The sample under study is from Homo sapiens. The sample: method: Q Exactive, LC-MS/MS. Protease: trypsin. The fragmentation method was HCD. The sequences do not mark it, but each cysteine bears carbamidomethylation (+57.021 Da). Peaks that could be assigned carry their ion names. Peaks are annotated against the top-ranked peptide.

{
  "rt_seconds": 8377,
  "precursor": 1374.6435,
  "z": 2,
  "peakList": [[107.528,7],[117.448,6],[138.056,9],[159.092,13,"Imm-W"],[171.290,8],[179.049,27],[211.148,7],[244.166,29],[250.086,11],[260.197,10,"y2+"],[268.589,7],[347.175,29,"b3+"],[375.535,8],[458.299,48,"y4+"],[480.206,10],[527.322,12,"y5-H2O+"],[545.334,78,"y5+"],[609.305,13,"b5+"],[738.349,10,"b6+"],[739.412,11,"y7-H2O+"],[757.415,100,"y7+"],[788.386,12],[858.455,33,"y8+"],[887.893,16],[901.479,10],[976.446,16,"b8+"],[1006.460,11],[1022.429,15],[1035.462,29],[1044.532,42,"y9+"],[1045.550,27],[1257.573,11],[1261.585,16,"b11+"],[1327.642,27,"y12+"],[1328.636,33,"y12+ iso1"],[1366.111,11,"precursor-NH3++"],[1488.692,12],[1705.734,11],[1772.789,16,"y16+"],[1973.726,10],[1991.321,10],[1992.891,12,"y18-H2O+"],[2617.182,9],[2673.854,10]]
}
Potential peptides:
1) AFQYVETHGEVCPAN(deam)WTPDSPTIK (confidence 0.99)
Formula: C123H178N30O40S
Share of listed intensity explained: 62%
Protein: Thioredoxin-dependent peroxide reductase, mitochondrial (PRDX3, P30048)
Position in protein: 218-241
Taxon: Homo sapiens
Precursor neutral mass: 2747.272 Da